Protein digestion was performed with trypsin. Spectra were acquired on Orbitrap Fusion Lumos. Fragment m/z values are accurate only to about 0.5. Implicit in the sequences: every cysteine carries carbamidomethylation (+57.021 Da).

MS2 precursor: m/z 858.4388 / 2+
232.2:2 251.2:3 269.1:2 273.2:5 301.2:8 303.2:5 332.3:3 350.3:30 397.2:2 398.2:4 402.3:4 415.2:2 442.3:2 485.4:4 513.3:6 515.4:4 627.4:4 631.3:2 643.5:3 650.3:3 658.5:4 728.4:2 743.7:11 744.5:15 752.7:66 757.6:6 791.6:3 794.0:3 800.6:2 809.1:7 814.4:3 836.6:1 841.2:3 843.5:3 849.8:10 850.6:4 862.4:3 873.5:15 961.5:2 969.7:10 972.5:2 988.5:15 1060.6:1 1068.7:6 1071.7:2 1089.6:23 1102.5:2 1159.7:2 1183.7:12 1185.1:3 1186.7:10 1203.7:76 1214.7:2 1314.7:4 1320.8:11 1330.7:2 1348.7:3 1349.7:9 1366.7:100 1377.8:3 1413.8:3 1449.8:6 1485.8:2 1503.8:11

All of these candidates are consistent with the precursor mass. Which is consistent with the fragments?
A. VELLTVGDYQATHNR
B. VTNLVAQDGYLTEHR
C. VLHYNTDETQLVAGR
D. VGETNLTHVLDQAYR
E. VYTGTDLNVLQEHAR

Choice C (VLHYNTDETQLVAGR). For the b and y ions, the match counts are 3 for A, 2 for B, 22 for C, 2 for D and 1 for E.

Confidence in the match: firm
Peak annotations:
232.2	y2
303.2	y3
332.3	b3-H2O
350.3	b3
402.3	y4
485.4	a4
513.3	b4
515.4	y5
627.4	b5
643.5	y6
728.4	b6
744.5	y7
752.7	y13++
809.1	y14++
843.5	b7
849.8	parent-H2O++
873.5	y8
972.5	b8
988.5	y9
1071.7	y10-H2O
1089.6	y10
1186.7	y11-NH3
1203.7	y11
1314.7	b11
1348.7	y12-H2O
1349.7	y12-NH3
1366.7	y12
1413.8	b12
1485.8	y13-H2O
1503.8	y13